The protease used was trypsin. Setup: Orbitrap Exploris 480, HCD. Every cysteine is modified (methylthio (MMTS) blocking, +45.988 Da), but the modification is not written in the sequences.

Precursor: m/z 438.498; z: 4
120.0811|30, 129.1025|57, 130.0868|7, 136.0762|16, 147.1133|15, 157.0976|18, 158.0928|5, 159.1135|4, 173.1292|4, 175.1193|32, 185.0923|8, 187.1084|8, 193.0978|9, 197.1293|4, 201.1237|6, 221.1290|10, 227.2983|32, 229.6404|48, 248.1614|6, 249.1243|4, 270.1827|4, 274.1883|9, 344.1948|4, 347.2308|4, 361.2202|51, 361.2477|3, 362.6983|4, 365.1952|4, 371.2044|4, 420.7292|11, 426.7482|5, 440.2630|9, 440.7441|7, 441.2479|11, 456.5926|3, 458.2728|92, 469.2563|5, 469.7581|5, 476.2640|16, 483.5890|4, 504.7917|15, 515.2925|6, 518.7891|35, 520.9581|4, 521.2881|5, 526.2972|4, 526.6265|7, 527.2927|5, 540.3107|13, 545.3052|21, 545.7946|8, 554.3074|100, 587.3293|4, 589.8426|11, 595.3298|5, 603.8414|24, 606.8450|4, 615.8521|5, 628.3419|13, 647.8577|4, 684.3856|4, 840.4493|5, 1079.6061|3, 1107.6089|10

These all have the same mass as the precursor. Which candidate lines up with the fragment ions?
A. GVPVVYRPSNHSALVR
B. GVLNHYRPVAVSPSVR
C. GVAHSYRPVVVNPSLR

Best fit: B
Matched b and y ions stand at 4 for A, 20 for B and 4 for C.

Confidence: 99%
Peak annotations: b10(2+) = 554.3074; y4 = 458.2728; a2 = 129.1025; y3 = 361.2202; y4(2+) = 229.6404; b9(2+) = 518.7891; y1 = 175.1193; b11(2+) = 603.8414; y5 = 545.3052; b2 = 157.0976; imm Y = 136.0762; b7(2+) = 420.7292; y4-17 = 441.2479; y4-17(2+) = 221.1290; b10 = 1107.6089; y2 = 274.1883; y4-18 = 440.2630; b10-17(2+) = 545.7946; int VS = 187.1084; int SP = 185.0923; b11-17(2+) = 595.3298; y1-17 = 158.0928; b8(2+)+i = 469.7581; y11(2+) = 615.8521; y5-18 = 527.2927; b7 = 840.4493; b5 = 521.2881; b8(2+) = 469.2563; b3 = 270.1827; y11-18(2+) = 606.8450; y13(4+) = 371.2044; int VS-28 = 159.1135; int LNH = 365.1952; b15(3+) = 526.2972; y3-17 = 344.1948; y12(2+) = 684.3856; int PV = 197.1293; y12(3+) = 456.5926